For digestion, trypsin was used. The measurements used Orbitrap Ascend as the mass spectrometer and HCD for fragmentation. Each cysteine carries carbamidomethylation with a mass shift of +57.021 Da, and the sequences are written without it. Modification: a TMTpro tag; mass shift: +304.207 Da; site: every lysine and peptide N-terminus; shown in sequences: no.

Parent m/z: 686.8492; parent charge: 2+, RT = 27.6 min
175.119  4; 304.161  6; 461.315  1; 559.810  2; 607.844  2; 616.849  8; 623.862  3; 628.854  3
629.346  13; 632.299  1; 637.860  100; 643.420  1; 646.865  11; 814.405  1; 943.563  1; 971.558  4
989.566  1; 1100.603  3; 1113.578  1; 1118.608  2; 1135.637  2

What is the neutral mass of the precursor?
Applying (m/z − 1.00728) × 2 yields 1371.684 Da.

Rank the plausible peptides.
RLS[+79.9663]QAEER
Est. probability: 0.99

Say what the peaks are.
- y1+, 175.119
- y2+, 304.161
- b1+, 461.315
- y5+, 632.299
- prec-H3PO4++, 637.860
- b3-H3PO4+, 643.420
- y7-H3PO4+, 814.405
- b6-H3PO4+, 971.558
- b7-H3PO4+, 1100.603

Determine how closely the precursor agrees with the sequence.
With a calculated m/z of 686.8489, the error comes to +0.4 ppm.

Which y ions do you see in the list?
y1, y2 and y5.